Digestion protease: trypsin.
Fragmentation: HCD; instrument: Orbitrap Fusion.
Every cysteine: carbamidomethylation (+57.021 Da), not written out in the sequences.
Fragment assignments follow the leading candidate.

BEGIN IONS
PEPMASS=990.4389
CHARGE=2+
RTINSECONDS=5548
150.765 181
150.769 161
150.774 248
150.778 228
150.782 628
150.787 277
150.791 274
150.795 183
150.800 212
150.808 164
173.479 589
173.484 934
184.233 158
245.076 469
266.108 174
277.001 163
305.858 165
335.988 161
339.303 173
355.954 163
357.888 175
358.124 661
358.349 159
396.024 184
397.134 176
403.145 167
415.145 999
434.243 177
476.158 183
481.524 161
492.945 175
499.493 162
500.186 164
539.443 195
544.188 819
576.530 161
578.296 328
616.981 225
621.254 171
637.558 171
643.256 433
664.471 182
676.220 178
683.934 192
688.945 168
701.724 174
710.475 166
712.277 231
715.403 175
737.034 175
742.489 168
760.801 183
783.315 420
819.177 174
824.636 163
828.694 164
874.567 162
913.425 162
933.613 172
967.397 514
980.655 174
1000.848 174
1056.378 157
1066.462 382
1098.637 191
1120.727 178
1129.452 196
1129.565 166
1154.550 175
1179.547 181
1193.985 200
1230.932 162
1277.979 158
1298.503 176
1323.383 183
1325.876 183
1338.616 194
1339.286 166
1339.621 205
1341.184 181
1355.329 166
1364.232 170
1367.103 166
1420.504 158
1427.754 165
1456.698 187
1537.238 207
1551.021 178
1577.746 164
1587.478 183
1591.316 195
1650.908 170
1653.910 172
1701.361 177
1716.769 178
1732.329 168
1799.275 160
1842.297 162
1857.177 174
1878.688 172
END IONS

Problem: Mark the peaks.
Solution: [(358.124, "b3"), (397.134, "b4-H2O"), (415.145, "b4"), (434.243, "y4"), (544.188, "b5"), (578.296, "y6"), (643.256, "b6"), (712.277, "b7-H2O"), (783.315, "b8-H2O"), (967.397, "y9"), (1066.462, "y10"), (1179.547, "y11")]

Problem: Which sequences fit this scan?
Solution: (ac)-ADEGEVSALVCDNGSGMVK (confidence 0.99)

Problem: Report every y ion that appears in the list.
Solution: y4, y6, y9, y10 and y11.

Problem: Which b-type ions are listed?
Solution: b3, b4, b5 and b6.

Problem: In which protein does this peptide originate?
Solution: Actin (P53498), residues 2 to 20.